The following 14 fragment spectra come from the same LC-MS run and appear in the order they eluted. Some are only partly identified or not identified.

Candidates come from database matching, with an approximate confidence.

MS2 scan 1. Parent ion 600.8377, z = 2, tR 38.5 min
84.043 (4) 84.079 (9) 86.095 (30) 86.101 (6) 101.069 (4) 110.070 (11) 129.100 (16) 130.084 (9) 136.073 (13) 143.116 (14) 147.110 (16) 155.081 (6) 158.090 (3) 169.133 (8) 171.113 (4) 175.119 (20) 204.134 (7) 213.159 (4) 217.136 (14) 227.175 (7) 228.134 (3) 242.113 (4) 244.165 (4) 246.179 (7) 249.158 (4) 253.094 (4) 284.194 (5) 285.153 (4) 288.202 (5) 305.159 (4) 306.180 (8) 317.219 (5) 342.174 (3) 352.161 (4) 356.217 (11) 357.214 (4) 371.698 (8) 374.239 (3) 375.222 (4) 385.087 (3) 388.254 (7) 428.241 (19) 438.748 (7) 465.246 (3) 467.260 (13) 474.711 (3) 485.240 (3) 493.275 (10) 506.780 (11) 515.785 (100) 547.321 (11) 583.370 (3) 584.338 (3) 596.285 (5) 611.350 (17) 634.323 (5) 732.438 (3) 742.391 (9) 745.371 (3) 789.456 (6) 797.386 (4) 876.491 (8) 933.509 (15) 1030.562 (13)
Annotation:
86.095: immonium L/I
143.116: a2
155.081: internal PG
158.090: y1-NH3
171.113: b2
175.119: y1
242.113: internal PGS
438.748: y8++
467.260: y9++
506.780: y10-H2O++
515.785: y10++
547.321: y5
732.438: y6
789.456: y7
876.491: y8
933.509: y9
1030.562: y10
Sequence: GLPGSGK[Carbamidomethyl]STLAR - good
Formula: C50H89N17O17; Organism: Mus musculus; Order not fixed by the main ion series: G1-L2, S8-A11

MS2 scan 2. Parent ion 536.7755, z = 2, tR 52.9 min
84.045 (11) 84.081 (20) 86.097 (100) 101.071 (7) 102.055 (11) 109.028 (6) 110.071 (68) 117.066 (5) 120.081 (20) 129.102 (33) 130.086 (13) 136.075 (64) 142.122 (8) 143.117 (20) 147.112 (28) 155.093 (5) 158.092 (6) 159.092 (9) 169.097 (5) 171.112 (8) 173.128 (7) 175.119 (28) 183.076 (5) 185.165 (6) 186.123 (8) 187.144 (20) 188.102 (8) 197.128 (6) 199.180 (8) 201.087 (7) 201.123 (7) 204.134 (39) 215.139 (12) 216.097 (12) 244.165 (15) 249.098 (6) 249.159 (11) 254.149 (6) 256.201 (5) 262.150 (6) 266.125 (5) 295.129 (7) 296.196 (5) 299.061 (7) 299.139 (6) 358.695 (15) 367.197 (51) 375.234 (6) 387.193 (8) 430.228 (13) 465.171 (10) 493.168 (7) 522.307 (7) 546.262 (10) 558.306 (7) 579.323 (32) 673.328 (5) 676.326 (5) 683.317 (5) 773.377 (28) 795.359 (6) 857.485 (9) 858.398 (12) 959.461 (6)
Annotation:
84.045: immonium Q-NH3
84.081: immonium K-NH3
86.097: immonium L/I
101.071: immonium Q
129.102: y1-H2O
130.086: y1-NH3
147.112: y1
159.092: immonium W
187.144: a2
197.128: b2-H2O
215.139: b2
216.097: internal TGG
244.165: y2
254.149: b3-H2O
558.306: y4
673.328: y5
683.317: b7-H2O
858.398: y8
959.461: y9
Sequence: LTGGAN[Deamidated]WQPK - good
Formula: C48H73N13O15; Organism: Mus musculus; Order not fixed by the main ion series: G3-A5, W7-Q8

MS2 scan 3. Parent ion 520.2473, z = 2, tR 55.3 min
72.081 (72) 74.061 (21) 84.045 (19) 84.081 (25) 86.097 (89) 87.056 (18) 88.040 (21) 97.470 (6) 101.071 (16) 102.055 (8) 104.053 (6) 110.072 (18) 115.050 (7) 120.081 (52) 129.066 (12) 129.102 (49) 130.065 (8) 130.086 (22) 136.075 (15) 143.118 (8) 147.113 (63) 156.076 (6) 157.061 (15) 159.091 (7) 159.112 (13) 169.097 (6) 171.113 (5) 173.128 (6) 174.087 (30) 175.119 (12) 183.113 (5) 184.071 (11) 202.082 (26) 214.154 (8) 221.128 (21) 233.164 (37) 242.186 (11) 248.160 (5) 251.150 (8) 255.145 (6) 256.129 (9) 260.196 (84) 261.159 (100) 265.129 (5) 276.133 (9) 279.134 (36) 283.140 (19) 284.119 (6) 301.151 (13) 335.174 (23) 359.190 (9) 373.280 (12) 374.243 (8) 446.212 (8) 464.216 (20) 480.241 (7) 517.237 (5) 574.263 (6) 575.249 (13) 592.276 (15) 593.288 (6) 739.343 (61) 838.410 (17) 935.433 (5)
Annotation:
72.081: immonium V
84.045: immonium Q-NH3
84.081: immonium K-NH3
87.056: a1
101.071: immonium Q
104.053: immonium M
120.081: immonium F
129.102: y1-H2O
130.086: y1-NH3
147.113: y1
174.087: a2
184.071: b2-H2O
202.082: b2
283.140: b3-H2O
301.151: b3
335.174: y3
464.216: y4
575.249: y5-NH3
592.276: y5
739.343: y6
838.410: y7
Sequence: NSVFQQ[Deamidated]GMK - firm
Formula: C44H70N12O15S; Order not fixed by the main ion series: N1-S2, G7-M8

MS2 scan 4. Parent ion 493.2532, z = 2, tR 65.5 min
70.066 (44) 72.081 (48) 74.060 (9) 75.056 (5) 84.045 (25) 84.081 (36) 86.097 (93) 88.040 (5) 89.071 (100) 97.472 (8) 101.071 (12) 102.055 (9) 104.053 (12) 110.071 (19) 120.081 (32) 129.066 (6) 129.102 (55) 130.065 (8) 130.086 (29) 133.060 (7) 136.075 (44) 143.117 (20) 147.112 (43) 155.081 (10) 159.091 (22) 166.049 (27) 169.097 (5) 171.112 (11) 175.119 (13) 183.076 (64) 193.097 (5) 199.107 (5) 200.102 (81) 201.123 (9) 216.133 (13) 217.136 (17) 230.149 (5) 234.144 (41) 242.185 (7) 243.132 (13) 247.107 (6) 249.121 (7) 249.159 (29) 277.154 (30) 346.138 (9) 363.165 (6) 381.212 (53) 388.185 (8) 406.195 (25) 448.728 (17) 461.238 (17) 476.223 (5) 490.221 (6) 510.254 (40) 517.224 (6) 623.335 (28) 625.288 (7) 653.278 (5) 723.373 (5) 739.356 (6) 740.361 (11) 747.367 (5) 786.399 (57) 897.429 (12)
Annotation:
84.045: immonium E-H2O
84.081: immonium K-NH3
86.097: immonium L/I
101.071: immonium Q
102.055: immonium E
120.081: immonium F
129.102: y1-H2O
130.086: y1-NH3
136.075: immonium Y
147.112: y1
183.076: b2-NH3
200.102: b2
216.133: y2-H2O
234.144: y2
243.132: internal IE
249.159: internal YI-CO
277.154: internal YI
346.138: b3-NH3
363.165: b3
381.212: y3
388.185: internal YIE-H2O
406.195: internal YIE
448.728: y7-H2O++
510.254: y4
623.335: y5
786.399: y6
897.429: y7-NH3
Sequence: AQYIEFSK - firm
Formula: C46H68N10O14; Organism: Mus musculus; Order not fixed by the main ion series: A1-Q2

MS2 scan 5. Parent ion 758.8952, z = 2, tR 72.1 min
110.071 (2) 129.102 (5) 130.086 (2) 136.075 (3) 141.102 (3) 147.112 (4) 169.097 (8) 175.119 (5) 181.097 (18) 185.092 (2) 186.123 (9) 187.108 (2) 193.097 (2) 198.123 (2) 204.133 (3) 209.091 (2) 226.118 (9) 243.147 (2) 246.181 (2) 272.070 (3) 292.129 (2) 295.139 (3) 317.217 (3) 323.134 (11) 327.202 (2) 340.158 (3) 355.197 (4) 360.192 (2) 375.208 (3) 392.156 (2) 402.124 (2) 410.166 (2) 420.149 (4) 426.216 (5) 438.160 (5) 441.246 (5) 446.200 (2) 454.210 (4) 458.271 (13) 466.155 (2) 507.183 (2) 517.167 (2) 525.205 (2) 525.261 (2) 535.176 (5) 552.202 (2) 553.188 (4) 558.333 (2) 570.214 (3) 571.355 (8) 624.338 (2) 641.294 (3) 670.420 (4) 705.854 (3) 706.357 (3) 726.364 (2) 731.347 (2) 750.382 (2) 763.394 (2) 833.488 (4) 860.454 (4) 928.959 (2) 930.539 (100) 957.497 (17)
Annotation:
136.075: immonium Y
169.097: internal SV-H2O
175.119: y1
185.092: internal PS
186.123: internal GK
187.108: internal SV
327.202: y6-NH3++
360.192: internal PYV
402.124: b3
441.246: y4-NH3
458.271: y4
558.333: y10++
570.214: b5-NH3
571.355: y5
670.420: y6
750.382: precursor-NH3++
833.488: y7
930.539: y8
Sequence: [Carbamidomethyl]-DDNGKPYVLPSVR - tentative; DDNGK[Carbamidomethyl]PYVLPSVR - speculative
These differ only in where the modification sits.

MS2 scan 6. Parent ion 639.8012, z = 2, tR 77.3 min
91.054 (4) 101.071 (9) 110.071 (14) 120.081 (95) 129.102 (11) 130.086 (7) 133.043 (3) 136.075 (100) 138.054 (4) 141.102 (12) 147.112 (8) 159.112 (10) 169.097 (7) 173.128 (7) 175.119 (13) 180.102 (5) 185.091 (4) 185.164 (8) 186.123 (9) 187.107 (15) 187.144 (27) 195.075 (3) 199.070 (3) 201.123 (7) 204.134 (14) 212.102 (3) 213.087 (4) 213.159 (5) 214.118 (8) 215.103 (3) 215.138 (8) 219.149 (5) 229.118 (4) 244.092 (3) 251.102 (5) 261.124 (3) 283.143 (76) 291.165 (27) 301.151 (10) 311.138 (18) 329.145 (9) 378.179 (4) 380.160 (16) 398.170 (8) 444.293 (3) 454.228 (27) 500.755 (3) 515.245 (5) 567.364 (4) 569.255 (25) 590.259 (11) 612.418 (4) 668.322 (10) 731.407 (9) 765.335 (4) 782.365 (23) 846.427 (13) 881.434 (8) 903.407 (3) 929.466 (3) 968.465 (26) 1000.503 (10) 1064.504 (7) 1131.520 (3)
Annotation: none made
Sequence: no reliable match

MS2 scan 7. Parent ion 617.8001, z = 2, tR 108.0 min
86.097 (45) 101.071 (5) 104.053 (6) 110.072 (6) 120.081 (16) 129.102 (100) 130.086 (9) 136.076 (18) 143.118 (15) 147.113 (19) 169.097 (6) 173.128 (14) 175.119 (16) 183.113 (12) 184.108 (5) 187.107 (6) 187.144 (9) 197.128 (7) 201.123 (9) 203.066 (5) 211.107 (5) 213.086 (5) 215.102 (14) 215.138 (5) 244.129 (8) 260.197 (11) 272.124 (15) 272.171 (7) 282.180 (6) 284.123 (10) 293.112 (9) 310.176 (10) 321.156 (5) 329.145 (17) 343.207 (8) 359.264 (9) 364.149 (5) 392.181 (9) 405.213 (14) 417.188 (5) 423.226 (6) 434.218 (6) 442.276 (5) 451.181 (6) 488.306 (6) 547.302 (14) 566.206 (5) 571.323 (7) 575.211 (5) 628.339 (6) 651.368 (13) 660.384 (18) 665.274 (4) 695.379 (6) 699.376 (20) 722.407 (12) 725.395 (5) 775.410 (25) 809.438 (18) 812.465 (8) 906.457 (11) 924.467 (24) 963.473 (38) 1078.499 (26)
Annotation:
86.097: immonium L/I
104.053: immonium M
129.102: a1
175.119: y1
244.129: a2
272.124: b2
329.145: b3
417.188: y3-NH3
434.218: y3
547.302: y4
575.211: b5
660.384: y5
775.410: y6
906.457: y7
963.473: y8
1078.499: y9
Sequence: [Carbamidomethyl]-VDGMDILC[Carbamidomethyl]VR - good
Formula: C50H87N15O17S2; Organism: Mus musculus; Order not fixed by the main ion series: C8-V9

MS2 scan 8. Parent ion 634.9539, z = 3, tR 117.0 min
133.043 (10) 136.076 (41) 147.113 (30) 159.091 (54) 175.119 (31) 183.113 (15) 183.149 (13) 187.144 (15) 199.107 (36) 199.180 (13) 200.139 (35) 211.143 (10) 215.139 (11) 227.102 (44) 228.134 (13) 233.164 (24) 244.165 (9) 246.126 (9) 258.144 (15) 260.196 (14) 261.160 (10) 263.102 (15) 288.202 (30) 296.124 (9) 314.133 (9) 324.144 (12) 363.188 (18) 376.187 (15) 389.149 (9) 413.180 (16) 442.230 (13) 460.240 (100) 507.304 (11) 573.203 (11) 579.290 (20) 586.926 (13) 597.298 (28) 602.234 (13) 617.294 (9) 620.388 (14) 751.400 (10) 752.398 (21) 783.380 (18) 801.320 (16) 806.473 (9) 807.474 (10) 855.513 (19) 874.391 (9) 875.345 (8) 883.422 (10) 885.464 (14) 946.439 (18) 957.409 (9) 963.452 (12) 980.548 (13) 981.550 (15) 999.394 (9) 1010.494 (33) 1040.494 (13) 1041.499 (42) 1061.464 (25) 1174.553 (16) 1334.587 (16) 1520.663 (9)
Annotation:
133.043: immonium C(cam)
136.076: immonium Y
147.113: y1
159.091: immonium W
258.144: y2-H2O
296.124: internal PSE-H2O
314.133: internal PSE
363.188: y3
389.149: internal C[Carbamidomethyl]LD
413.180: internal PEW
442.230: y4-H2O
460.240: y4
579.290: y5-H2O
597.298: y5
602.234: internal DYWH
783.380: y6
801.320: internal PEWC[Carbamidomethyl]LD
946.439: y7
957.409: b7
1061.464: y8
1174.553: y9
1334.587: y10
1520.663: y11
Sequence: [Carbamidomethyl]-VPEWC[Carbamidomethyl]LDYWHPSEK - fair

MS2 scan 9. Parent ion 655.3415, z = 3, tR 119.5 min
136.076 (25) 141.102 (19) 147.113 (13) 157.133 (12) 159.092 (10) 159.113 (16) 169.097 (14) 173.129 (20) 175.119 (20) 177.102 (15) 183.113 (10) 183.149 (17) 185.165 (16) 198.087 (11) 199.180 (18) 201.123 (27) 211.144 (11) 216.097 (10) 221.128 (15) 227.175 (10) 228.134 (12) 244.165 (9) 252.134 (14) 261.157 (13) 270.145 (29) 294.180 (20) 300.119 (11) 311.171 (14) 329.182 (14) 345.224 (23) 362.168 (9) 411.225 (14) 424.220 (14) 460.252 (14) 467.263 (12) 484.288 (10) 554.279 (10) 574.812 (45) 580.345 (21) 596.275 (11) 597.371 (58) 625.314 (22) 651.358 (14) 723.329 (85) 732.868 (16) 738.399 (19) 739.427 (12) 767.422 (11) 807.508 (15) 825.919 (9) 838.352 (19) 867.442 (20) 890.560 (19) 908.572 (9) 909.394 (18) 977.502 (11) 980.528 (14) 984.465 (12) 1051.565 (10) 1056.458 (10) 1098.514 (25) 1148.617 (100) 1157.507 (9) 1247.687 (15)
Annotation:
136.076: immonium Y
147.113: y1
177.102: b3-H2O++
261.157: y2
300.119: internal DPS
362.168: y6++
424.220: y3
467.263: b4-NH3
484.288: b4
580.345: b5-NH3
597.371: b5
723.329: y6
807.508: b7
825.919: y15++
838.352: y7
909.394: y8
1056.458: y9
1157.507: y10
Sequence: [Carbamidomethyl]-KQGLLPLTFADPSDYNK - tentative; K[Carbamidomethyl]QGLLPLTFADPSDYNK - speculative
These differ only in where the modification sits.

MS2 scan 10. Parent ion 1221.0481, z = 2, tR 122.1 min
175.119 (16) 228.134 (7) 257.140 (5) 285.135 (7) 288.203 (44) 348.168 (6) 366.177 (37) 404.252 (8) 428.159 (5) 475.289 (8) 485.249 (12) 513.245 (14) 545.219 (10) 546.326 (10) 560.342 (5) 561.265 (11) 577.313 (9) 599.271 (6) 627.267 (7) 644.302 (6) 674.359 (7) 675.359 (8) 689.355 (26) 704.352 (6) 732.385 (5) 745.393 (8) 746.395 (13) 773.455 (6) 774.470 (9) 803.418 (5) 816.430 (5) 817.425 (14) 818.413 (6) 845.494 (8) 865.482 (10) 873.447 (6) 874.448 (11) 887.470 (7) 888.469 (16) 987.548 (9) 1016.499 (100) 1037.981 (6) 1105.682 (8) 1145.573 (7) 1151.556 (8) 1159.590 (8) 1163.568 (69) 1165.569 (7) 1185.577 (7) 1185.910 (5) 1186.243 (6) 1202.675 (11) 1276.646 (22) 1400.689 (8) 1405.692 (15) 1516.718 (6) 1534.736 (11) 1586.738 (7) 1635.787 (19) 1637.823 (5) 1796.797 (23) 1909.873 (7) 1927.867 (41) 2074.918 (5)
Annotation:
175.119: y1
288.203: y2
348.168: b3-H2O
366.177: b3
485.249: a4
513.245: b4
865.482: y7
1037.981: y17++
1400.689: y11
1586.738: y13
1909.873: y16-H2O
1927.867: y16
2074.918: y17
Sequence: IDHFPEDADYEQDTAEYLLR with an M+1 precursor - good
Formula: C108H154N26O39; Organism: Mus musculus; Order not fixed by the main ion series: I1-H3, P5-D7, A8-D9, Y10-D13, T14-L18

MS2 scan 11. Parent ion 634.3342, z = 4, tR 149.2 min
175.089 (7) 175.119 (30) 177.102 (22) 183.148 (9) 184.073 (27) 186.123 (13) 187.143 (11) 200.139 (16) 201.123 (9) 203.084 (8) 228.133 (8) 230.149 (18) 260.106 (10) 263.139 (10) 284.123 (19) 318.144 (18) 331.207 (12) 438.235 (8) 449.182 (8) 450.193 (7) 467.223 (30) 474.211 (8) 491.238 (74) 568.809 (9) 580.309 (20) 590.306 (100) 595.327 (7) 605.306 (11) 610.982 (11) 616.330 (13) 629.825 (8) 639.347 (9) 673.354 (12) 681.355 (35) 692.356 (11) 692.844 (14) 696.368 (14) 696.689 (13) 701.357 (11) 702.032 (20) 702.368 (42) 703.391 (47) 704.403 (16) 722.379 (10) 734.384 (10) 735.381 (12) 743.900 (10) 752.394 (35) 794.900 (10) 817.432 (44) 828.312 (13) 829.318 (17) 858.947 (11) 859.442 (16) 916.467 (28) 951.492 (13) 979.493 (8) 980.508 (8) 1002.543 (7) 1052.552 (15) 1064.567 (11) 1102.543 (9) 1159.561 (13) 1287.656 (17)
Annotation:
175.119: y1
184.073: b2-H2O
186.123: internal GK
200.139: internal NI-CO
201.123: internal LS
228.133: internal NI
230.149: internal TK
260.106: internal VC[Carbamidomethyl]
331.207: y3
474.211: y4-NH3
491.238: y4
590.306: y5
629.825: precursor-H2O++++
702.032: y17+++
702.368: y17+++ isotope
703.391: y6
735.381: b18+++
817.432: y7
859.442: b14++
916.467: b15++
1002.543: y9
1052.552: y17++
1102.543: b18++
Sequence: [Carbamyl]-ASTKPLSRFWEWGKNIVC[Carbamidomethyl]VGR - speculative

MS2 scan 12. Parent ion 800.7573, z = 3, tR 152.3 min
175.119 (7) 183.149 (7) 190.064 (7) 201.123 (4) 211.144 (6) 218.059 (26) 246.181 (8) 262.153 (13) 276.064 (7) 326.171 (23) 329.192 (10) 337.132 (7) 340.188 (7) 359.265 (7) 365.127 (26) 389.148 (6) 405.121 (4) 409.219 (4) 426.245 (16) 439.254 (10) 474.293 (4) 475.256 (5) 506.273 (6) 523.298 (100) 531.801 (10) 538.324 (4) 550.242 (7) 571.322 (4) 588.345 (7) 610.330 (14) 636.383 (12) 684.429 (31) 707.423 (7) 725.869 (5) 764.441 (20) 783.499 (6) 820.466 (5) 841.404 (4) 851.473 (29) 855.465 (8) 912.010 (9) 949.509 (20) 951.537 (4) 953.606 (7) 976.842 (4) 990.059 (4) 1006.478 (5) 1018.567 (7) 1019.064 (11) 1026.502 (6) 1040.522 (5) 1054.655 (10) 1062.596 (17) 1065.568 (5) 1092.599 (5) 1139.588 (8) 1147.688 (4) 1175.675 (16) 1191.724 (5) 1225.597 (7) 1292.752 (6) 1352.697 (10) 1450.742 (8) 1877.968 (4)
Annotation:
175.119: y1
183.149: internal PL-CO
211.144: internal PL
262.153: y5++
276.064: internal C[Carbamidomethyl]N[Deamidated]
329.192: y3
340.188: internal EPL
389.148: internal LC[Carbamidomethyl]N[Deamidated]
409.219: y4-NH3
426.245: y4
475.256: b9++
506.273: y5-NH3
523.298: y5
531.801: b10++
588.345: b11++
610.330: b6
636.383: y6
707.423: y7
725.869: b13++
764.441: y8
820.466: b8
851.473: y9
949.509: b9
1062.596: b10
1065.568: y11
1147.688: a11
1175.675: b11
1225.597: y12
1450.742: b13
1877.968: b18
Sequence: RIGPGEPLELLC[Carbamidomethyl]N[Deamidated]VSGALPPPGR - firm
Formula: C105H174N30O32S; Organism: Mus musculus; Order not fixed by the main ion series: R1-E6, P7-L8, P21-G22

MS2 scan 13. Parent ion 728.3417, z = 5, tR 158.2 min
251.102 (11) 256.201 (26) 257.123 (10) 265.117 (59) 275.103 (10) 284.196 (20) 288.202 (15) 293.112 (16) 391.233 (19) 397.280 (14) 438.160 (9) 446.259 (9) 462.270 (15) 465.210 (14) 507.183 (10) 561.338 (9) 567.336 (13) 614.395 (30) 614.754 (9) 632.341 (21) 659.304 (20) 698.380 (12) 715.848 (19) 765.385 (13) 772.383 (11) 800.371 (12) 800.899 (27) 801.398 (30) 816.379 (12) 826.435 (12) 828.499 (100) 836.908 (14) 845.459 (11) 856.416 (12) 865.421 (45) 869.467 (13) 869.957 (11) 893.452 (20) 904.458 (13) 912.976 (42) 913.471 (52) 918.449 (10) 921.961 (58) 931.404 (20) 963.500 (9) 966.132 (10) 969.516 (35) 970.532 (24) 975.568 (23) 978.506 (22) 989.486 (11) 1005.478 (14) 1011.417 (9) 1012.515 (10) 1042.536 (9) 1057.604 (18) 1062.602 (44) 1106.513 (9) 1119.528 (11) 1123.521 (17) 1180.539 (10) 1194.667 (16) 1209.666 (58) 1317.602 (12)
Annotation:
265.117: a2
275.103: b2-H2O
284.196: internal AVL
293.112: b2
438.160: b3-H2O
567.336: y5
659.304: y10++
698.380: y6
715.848: y11++
765.385: y12++
800.899: y13++
801.398: y13++ isotope
826.435: y7
856.416: y14-H2O++
865.421: y14++
921.961: y15++
963.500: y8
969.516: y16-H2O++
978.506: y16++
989.486: y25+++
1042.536: y17++
1106.513: y9-NH3
1123.521: y9
1317.602: y10
Sequence: EYYSEADASHC[Carbamidomethyl]IQQILEAVLH[Carbamidomethyl]C[Carbamidomethyl]HQMGVVHR - fair; EYYSEADASHC[Carbamidomethyl]IQQILEAVLHC[Carbamidomethyl]H[Carbamidomethyl]QMGVVHR - speculative
These differ only in where the modification sits.

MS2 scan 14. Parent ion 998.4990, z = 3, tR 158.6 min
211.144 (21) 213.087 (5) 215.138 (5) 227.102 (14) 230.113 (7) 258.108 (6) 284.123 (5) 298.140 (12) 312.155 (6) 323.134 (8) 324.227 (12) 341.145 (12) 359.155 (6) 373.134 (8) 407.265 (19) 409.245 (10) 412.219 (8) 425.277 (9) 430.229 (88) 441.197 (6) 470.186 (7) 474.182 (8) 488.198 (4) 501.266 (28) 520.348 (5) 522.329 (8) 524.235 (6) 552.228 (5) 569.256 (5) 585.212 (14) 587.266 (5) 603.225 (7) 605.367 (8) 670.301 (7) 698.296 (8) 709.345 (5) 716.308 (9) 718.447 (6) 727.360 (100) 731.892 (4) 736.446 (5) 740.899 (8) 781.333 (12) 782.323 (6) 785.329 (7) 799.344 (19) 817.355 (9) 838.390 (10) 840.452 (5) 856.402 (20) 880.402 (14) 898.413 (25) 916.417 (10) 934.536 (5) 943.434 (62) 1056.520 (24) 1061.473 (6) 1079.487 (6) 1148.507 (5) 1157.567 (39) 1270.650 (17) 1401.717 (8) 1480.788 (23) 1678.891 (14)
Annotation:
211.144: internal PL
213.087: b2-H2O
215.138: internal LT
227.102: internal EP
230.113: internal TQ
258.108: internal QE
284.123: internal PEG
298.140: internal PEA
324.227: internal PLL
341.145: b3-H2O
359.155: b3
373.134: internal QEN[Deamidated]
409.245: internal PTPL
412.219: y4-H2O
425.277: internal TPLL
430.229: y4
470.186: b4-H2O
474.182: internal TQEN[Deamidated]
488.198: b4
501.266: y5
522.329: internal PTPLL
524.235: internal PEAPE
585.212: b5-H2O
603.225: b5
698.296: b6-H2O
709.345: y7-H2O
716.308: b6
727.360: y7
731.892: y14-H2O++
740.899: y14++
799.344: b7-H2O
817.355: b7
838.390: y8-H2O
856.402: y8
898.413: b8-H2O
916.417: b8
943.434: y9
1056.520: y10
1061.473: b9-H2O
1079.487: b9
1148.507: b10-H2O
1157.567: y11
1270.650: y12
1480.788: y14
1678.891: y16
Sequence: ETQEN[Deamidated]LTVYSFPTPLLTLSEPEAPEGK with an M+2 precursor - good
Formula: C134H207N29O48; Organism: Mus musculus; Order not fixed by the main ion series: E1-Q3, S10-F11, P12-T13, P14-L15, P21-E22, P24-K27

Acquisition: Derived from Mus musculus. Conditions of this sample: genotype: wild type. Enzyme used for proteolysis: trypsin. Mass spectrometer: Q Exactive Plus. Fragmentation method: HCD.